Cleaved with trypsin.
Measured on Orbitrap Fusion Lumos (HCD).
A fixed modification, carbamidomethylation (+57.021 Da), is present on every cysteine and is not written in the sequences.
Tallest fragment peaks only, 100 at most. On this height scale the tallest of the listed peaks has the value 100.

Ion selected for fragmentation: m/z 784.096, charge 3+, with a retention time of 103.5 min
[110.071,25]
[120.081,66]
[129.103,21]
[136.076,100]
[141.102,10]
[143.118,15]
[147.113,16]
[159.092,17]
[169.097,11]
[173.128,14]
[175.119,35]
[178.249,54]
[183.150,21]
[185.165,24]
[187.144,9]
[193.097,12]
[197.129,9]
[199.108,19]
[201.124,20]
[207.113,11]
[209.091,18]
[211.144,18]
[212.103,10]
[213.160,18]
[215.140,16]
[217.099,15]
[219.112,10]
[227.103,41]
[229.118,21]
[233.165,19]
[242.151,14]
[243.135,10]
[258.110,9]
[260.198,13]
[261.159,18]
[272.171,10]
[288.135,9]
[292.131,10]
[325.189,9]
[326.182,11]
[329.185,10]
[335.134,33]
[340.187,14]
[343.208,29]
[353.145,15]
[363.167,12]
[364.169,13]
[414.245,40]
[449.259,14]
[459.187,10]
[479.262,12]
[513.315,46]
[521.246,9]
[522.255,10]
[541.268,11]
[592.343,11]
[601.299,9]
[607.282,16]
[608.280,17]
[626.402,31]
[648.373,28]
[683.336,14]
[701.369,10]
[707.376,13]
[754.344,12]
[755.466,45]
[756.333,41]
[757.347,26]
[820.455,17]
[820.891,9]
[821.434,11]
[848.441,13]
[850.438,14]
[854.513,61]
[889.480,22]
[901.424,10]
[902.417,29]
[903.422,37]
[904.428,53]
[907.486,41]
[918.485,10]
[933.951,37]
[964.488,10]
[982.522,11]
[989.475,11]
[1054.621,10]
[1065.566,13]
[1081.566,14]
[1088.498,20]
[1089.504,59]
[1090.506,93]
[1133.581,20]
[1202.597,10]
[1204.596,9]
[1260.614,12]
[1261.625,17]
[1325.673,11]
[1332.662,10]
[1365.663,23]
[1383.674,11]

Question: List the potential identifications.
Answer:
1) VLEHIDLSPEYSIVEIVAPAR	very strong

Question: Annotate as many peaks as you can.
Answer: 110.071 [Imm-H], 136.076 [Imm-Y], 175.119 [y1], 185.165 [a2], 213.160 [b2], 326.182 [y3-NH3], 343.208 [y3], 414.245 [y4], 479.262 [b4], 513.315 [y5], 592.343 [b5], 626.402 [y6], 683.336 [b12-H2O^2], 707.376 [b6], 820.455 [b7], 854.513 [y8], 889.480 [b8-H2O], 907.486 [b8], 1054.621 [y10], 1133.581 [b10], 1365.663 [b12-H2O], 1383.674 [b12]

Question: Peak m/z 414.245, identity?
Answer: The identity of the m/z 414.245 peak is y4: the last 4 residues (APAR), charge 1+.

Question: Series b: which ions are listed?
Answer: b2, b4, b5, b6, b7, b8, b10 and b12.